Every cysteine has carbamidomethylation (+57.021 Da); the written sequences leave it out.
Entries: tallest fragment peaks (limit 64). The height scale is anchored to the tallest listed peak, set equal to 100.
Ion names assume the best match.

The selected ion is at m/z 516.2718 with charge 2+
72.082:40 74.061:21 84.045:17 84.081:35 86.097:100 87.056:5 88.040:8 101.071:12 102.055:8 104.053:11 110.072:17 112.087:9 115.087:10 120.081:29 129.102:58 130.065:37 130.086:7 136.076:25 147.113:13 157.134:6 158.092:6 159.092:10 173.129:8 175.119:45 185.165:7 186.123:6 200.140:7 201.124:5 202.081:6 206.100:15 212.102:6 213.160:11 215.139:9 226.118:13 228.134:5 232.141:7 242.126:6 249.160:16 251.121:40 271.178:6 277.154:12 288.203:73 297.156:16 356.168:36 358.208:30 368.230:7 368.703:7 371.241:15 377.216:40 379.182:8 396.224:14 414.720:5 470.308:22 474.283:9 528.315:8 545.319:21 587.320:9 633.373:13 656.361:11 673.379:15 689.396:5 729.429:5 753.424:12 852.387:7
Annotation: y1-H2O (129.102) | a2 (251.121) | y7^2 (377.216) | V immonium (72.082) | K-NH3 immonium (84.081) | y3 (358.208) | F immonium (120.081) | Q-NH3 immonium (84.045) | internal PQA (297.156) | internal PQAV (396.224) | y1 (147.113) | y7 (753.424) | Q immonium (101.071) | M immonium (104.053) | y5 (528.315) | y1-NH3 (130.086) | y7-NH3^2 (368.703) | N immonium (87.056)
First choice: MFPQAVPNK 99%
Molecular formula: C47H74N12O12S
Error: +2.0 ppm
Bond coverage: 4 of 8
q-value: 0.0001

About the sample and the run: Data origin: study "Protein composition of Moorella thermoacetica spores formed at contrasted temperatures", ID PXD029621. The sample was prepared from Moorella thermoacetica ATCC 39073. The protease here was trypsin. Data were collected with HCD fragmentation on Exactive Plus.